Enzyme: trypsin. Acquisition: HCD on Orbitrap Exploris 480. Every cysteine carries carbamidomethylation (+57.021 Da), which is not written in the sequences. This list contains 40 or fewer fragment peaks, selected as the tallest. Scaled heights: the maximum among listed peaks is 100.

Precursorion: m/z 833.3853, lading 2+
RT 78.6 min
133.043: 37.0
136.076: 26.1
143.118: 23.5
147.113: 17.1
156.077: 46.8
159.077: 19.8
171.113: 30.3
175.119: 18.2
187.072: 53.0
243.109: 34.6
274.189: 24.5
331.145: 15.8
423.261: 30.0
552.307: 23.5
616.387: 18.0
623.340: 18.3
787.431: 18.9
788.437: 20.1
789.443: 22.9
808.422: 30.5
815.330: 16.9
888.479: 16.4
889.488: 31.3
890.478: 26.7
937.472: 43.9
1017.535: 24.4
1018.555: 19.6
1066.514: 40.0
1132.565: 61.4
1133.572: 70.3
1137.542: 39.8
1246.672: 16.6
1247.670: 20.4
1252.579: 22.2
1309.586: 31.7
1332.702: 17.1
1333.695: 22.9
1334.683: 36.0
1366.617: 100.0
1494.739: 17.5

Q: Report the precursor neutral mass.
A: 1664.756 Da, obtained as 2 × (m/z − 1.00728).

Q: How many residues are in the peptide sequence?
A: 16 residues.

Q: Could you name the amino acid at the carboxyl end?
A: K (lysine).

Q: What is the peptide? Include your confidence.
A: GEIGGDAEENAAEYLK, 99%

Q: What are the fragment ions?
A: Y immonium at 136.076 | int IG-CO at 143.118 | y1 at 147.113 | a2 at 159.077 | int IG at 171.113 | b2 at 187.072 | y3 at 423.261 | y4 at 552.307 | y5 at 623.340 | y7 at 808.422 | y8 at 937.472 | y9 at 1066.514 | y10 at 1137.542 | y11 at 1252.579 | y12 at 1309.586 | y13 at 1366.617

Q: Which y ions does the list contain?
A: y1, y3, y4, y5, y7, y8, y9, y10, y11, y12 and y13.

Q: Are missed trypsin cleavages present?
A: No.

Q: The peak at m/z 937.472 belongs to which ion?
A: mz=937.472; ion=y8; description=the last 8 residues (ENAAEYLK), charge 1+